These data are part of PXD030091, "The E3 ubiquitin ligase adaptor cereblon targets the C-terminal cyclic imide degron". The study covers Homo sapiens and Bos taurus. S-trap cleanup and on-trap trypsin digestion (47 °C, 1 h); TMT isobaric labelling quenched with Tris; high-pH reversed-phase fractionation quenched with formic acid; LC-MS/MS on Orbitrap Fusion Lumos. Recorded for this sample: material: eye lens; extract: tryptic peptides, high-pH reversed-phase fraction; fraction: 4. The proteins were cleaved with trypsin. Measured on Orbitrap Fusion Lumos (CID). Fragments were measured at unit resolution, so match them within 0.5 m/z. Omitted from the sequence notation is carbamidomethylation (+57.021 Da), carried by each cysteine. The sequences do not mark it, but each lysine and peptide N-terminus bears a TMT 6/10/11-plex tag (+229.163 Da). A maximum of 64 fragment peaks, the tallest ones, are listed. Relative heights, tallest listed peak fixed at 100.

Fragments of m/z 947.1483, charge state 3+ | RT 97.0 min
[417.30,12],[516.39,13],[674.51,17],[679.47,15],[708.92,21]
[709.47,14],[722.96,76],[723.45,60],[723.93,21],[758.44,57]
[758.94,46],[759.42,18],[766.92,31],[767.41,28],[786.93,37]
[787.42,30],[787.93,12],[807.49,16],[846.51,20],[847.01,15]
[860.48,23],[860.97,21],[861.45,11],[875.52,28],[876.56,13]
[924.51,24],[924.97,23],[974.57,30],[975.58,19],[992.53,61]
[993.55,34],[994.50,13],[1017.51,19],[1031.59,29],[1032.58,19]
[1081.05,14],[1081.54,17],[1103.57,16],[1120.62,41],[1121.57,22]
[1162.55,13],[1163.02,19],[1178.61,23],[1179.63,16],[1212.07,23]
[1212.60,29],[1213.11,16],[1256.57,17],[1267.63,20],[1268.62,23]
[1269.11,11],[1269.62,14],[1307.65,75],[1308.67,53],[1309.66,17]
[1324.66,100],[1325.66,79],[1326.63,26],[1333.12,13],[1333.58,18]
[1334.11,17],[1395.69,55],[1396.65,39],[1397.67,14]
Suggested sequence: VLSGAW[Dioxidation]VGFEHAGFQGQQYVLER, medium, 80%
Matched peaks:
mz,ion
417.30,y3
516.39,y4
679.47,y5
722.96,b11 2+
758.44,b12 2+
766.92,y13 2+
786.93,b13 2+
807.49,y6
860.48,b14 2+
875.52,b6
876.56,b6 iso1
924.51,b15 2+ or y16-H2O 2+
974.57,b7
975.58,b7 iso1
992.53,y8
993.55,y8 iso1
1031.59,b8
1032.58,b8 iso1
1081.05,b18 2+
1103.57,y9-NH3
1120.62,y9
1121.57,y9 iso1
1162.55,b19 2+
1178.61,b9
1179.63,b9 iso1
1212.60,b20 2+
1267.63,y10
1268.62,b21 2+
1307.65,b10
1308.67,b10 iso1
1324.66,y11
1325.66,y11 iso1
1333.12,b22 2+
1395.69,y12
1396.65,y12 iso1